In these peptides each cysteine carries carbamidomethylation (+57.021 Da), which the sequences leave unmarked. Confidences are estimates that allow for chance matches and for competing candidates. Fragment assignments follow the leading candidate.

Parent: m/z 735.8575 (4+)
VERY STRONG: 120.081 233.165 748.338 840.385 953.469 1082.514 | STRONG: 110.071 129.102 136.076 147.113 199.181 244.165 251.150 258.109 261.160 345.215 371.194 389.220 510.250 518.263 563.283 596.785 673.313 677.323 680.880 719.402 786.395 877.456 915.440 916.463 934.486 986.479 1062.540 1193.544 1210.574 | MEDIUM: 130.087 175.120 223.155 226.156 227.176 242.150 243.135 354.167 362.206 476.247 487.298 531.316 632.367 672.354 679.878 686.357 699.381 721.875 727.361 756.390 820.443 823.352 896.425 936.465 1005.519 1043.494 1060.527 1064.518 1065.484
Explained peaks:
- Imm-H, 110.071
- y_1-H2O, 129.102
- y_1-NH3, 130.087
- Imm-Y, 136.076
- y_1, 147.113
- a_2, 223.155
- y_2-H2O, 226.156
- y_2, 244.165
- b_2, 251.150
- internal EAG, 258.109
- y_3, 345.215
- internal LEAG, 371.194
- b_4, 510.250
- y_5, 531.316
- y_6, 632.367
- b_5, 673.313
- b_12(2+), 686.357
- y_7, 719.402
- b_13(2+), 721.875
- b_14-H2O(2+), 756.390
- b_6, 786.395
- y_8, 820.443
- y_9, 877.456
- b_16(2+), 896.425
- b_7, 915.440
- y_10-H2O, 916.463
- y_10, 934.486
- b_8, 986.479
- y_11, 1005.519
- b_9, 1043.494
- y_12, 1062.540
Proposed peptide: HLCVYLEAGKVTASM(ox)DSGAGGTSTSVTPK
Confidence: very strong
Molecular formula: C123H202N34O45S2
Source protein: Laminin subunit alpha-3 (LAMA3, Q16787)
Organism: Homo sapiens
Order not fixed by the main ion series: H1-L2, C3-V4, K10-T12, S14-D16, S25-V26

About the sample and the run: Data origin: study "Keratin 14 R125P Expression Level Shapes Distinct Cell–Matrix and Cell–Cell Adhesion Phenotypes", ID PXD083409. Sample from Homo sapiens. Sample details: material: integrin adhesion complexes from keratinocytes; time: 72 h culture; extract: DTBP-crosslinked integrin adhesion complex isolation, in-gel trypsin digestion. Enzyme: trypsin. The mass spectrometer used for acquisition was Q Exactive HF.